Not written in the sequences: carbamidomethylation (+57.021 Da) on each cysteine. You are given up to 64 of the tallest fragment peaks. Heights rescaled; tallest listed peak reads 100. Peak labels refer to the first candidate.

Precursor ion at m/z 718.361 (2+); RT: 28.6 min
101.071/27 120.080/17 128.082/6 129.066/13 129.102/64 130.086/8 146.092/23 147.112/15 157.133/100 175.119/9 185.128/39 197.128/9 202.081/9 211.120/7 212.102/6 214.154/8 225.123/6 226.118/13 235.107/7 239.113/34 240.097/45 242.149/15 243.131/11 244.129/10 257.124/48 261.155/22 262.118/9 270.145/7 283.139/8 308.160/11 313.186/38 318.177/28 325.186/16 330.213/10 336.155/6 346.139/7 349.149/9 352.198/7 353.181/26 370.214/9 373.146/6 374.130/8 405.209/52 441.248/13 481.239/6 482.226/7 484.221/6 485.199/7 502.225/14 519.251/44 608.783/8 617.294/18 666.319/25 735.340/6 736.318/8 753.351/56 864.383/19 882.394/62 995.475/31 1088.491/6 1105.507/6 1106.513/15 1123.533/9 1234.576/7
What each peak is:
ion	m/z
y1+	147.112
y2+	261.155
y3+	318.177
y4+	405.209
y5+	519.251
y6+	666.319
y7+	753.351
y8+	882.394
y9+	995.475
y10+	1123.533
b2+	185.128
b3+	313.186
b4+	441.248
y1-H2O+	129.102
y1-NH3+	130.086
y2-NH3+	244.129
y5-NH3+	502.225
y7-H2O+	735.340
y7-NH3+	736.318
y8-H2O+	864.383
y10-NH3+	1106.513
y11-NH3+	1234.576
y11-H2O++	617.294
a2+	157.133
internal-NS	202.081
internal-IQ-CO	214.154
internal-IE-H2O	225.123
internal-SF	235.107
internal-IQ	242.149
internal-IE	243.131
internal-QQ	257.124
internal-FN	262.118
internal-SFN	349.149
internal-NSGN	373.146
immonium Q	101.071
immonium F	120.080
Likeliest peptide: AIQQIESFNSGNK
Confidence: 99%
Not ruled out: none
PTMs: none
Elemental formula: C61H98N18O22
Monoisotopic mass: 1434.7103 Da
Matched intensity: 73%
Bond coverage: 11 of 12
Order not fixed by the main ion series: A1-I2

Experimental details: Sample details: run type: standard. Dissociation method: HCD. The peptides are synthetic standards.